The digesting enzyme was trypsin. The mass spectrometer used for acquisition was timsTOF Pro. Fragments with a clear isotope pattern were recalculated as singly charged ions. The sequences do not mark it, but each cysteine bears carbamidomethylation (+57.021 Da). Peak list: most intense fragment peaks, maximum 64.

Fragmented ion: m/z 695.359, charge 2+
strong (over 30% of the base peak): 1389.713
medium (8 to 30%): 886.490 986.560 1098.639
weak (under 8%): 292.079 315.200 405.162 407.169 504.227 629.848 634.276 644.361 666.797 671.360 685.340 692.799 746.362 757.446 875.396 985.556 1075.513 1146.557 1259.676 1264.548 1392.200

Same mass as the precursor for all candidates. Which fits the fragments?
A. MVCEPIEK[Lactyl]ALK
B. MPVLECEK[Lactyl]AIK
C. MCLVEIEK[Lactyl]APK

Option C: MCLVEIEK[Lactyl]APK. Counting the matched b and y ions gives 1 for A, 1 for B and 14 for C.

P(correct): 90%
Fragment ions: 292.079 = b2, 315.200 = y3, 405.162 = b3, 504.227 = b4, 629.848 = y10++, 644.361 = y5, 746.362 = b6, 757.446 = y6, 875.396 = b7, 886.490 = y7, 985.556 = y8, 986.560 = y8 iso1, 1075.513 = b8, 1098.639 = y9, 1146.557 = b9, 1389.713 = parent